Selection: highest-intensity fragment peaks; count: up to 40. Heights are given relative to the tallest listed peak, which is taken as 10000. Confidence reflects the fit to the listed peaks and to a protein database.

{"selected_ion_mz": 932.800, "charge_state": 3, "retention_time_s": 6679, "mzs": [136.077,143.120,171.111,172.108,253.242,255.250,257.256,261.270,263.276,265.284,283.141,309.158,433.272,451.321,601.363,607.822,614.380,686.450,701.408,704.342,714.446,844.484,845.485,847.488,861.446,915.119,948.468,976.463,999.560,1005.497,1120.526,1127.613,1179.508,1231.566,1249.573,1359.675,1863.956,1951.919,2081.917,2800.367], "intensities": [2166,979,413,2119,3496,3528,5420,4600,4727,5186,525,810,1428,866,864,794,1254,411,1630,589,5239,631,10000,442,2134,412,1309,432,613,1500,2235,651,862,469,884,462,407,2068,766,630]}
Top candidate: (+304.21)-QPAIMPGQSYGLEDGSC(+57.02)SYK(+304.21)
Conf.: very high, 99%
Mods: a TMTpro tag on the N-terminus, carbamidomethylation on C17 and a TMTpro tag on K20
Elemental formula: C109[13C]14H192N26[15N]4O39S2
Explained intensity: 50%
Cleavages seen: 14 of 19
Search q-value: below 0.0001
Neutral mass: 2795.378 Da
Fragment assignments: Imm-Y at 136.077; internal GL at 171.111; internal PGQ at 283.141; b1 at 433.272; y1 at 451.321; b3 at 601.363; y2 at 614.380; a4 at 686.450; y3 at 701.408; b4 at 714.446; b5 at 845.485; y4 at 861.446; y5 at 948.468; y15^2 at 976.463; b7 at 999.560; y6 at 1005.497; y7 at 1120.526; b8 at 1127.613; y8-H2O at 1231.566; y8 at 1249.573; y15 at 1951.919

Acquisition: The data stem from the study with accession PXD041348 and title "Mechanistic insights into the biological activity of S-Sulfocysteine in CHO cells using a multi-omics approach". Origin (species): Cricetulus griseus. Recorded for this sample: run type: fraction series; strain: CHO-K1 GS; material: cells; extract: tryptic peptides, high pH reversed-phase fraction; fraction: fraction 3. For digestion, trypsin was used. The instrument in this experiment was timsTOF Pro.